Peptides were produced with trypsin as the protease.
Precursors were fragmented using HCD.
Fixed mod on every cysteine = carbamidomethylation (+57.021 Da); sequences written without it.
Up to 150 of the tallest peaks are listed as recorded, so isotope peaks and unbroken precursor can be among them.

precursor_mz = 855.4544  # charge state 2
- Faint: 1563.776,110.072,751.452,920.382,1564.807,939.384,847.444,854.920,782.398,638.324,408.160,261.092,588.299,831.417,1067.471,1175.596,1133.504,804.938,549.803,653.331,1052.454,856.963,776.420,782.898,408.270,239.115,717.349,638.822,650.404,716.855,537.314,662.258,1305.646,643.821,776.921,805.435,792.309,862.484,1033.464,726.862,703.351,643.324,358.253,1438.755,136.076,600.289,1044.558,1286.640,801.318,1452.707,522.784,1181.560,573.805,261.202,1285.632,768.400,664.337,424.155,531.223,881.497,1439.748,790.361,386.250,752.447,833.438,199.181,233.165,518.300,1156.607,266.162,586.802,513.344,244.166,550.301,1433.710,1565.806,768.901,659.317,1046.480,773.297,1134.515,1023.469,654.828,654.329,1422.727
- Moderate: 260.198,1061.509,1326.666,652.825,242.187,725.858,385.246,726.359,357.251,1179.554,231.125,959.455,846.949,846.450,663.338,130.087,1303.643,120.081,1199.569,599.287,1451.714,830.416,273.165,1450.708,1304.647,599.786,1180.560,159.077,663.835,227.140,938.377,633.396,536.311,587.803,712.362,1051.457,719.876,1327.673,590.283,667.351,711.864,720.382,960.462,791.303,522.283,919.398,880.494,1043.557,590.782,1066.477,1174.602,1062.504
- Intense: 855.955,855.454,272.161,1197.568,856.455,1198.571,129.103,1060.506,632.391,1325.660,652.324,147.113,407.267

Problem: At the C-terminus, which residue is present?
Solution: K (lysine).

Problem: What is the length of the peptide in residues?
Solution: It contains 14 residues.

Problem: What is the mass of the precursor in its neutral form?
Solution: 1708.894 Da, the result of (m/z minus 1.00728) times 2.

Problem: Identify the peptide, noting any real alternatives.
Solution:
* TGLIKHTEYMEFLK, 99%

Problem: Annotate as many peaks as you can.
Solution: 147.11 -> y1 | 260.20 -> y2 | 407.27 -> y3 | 536.31 -> y4 | 667.35 -> y5 | 830.42 -> y6 | 959.46 -> y7 | 1060.51 -> y8 | 1197.57 -> y9 | 599.29 -> y9++ | 1325.66 -> y10 | 663.34 -> y10++ | 1438.76 -> y11 | 719.88 -> y11++ | 776.42 -> y12++ | 804.94 -> y13++ | 159.08 -> b2 | 272.16 -> b3 | 385.25 -> b4 | 513.34 -> b5 | 650.40 -> b6 | 751.45 -> b7 | 880.49 -> b8 | 1043.56 -> b9 | 522.28 -> b9++ | 1174.60 -> b10 | 587.80 -> b10++ | 1303.64 -> b11 | 652.32 -> b11++ | 1450.71 -> b12 | 725.86 -> b12++ | 782.40 -> b13++ | 129.10 -> y1-H2O | 130.09 -> y1-NH3 | 242.19 -> y2-H2O | 518.30 -> y4-H2O | 1179.55 -> y9-H2O | 590.28 -> y9-H2O++ | 654.83 -> y10-NH3++ | 632.39 -> b6-H2O | 862.48 -> b8-H2O | 1285.63 -> b11-H2O | 643.32 -> b11-H2O++ | 716.86 -> b12-H2O++ | 717.35 -> b12-NH3++ | 244.17 -> a3 | 357.25 -> a4 | 846.45 -> prec-H2O++ | 855.45 -> prec++ | 239.12 -> int(HT) | 261.09 -> int(ME) | 266.16 -> int(KH) | 408.16 -> int(MEF) | 424.16 -> int(EYM) | 531.22 -> int(HTEY) | 110.07 -> immonium H | 120.08 -> immonium F | 136.08 -> immonium Y | 261.20 -> y2 isotope | 273.17 -> b3 isotope | 358.25 -> a4 isotope | 386.25 -> b4 isotope | 408.27 -> y3 isotope | 522.78 -> b9++ isotope | 537.31 -> y4 isotope | 588.30 -> b10++ isotope | 590.78 -> y9-H2O++ isotope | 599.79 -> y9++ isotope | 600.29 -> y9++ 2nd isotope | 633.40 -> b6-H2O isotope | 643.82 -> b11-H2O++ isotope | 652.83 -> b11++ isotope | 653.33 -> b11++ 2nd isotope | 663.84 -> y10++ isotope | 664.34 -> y10++ 2nd isotope | 720.38 -> y11++ isotope | 726.36 -> b12++ isotope | 726.86 -> b12++ 2nd isotope | 776.92 -> y12++ isotope | 782.90 -> b13++ isotope | 805.44 -> y13++ isotope | 831.42 -> y6 isotope | 846.95 -> prec-H2O++ isotope | 847.44 -> prec-H2O++ 2nd isotope | 855.96 -> prec++ isotope | 856.46 -> prec++ 2nd isotope | 856.96 -> prec++ 3rd isotope | 881.50 -> b8 isotope | 960.46 -> y7 isotope | 1044.56 -> b9 isotope | 1061.51 -> y8 isotope | 1062.50 -> y8 2nd isotope | 1175.60 -> b10 isotope | 1180.56 -> y9-H2O isotope | 1181.56 -> y9-H2O 2nd isotope | 1198.57 -> y9 isotope | 1199.57 -> y9 2nd isotope | 1286.64 -> b11-H2O isotope | 1304.65 -> b11 isotope | 1305.65 -> b11 2nd isotope | 1326.67 -> y10 isotope | 1327.67 -> y10 2nd isotope | 1439.75 -> y11 isotope | 1451.71 -> b12 isotope | 1452.71 -> b12 2nd isotope